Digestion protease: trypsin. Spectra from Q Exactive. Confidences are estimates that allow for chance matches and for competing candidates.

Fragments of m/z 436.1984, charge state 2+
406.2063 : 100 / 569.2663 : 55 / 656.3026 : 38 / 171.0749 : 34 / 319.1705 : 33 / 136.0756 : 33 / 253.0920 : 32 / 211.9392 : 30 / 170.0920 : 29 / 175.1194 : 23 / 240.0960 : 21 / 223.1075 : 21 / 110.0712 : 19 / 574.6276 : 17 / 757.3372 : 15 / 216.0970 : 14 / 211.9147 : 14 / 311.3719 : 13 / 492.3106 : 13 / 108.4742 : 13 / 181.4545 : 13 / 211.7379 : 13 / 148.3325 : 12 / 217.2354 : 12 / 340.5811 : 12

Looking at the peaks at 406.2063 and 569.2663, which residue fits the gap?
The separation is 163.0600, consistent with tyrosine (Y) at residue mass 163.0633.

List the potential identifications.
{"GGTSYSGSR": "99%"}

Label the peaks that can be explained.
ion	m/z
y4	406.2063
y5	569.2663
y6	656.3026
y3	319.1705
imm. Y	136.0756
y1	175.1194
y7	757.3372
b3	216.0970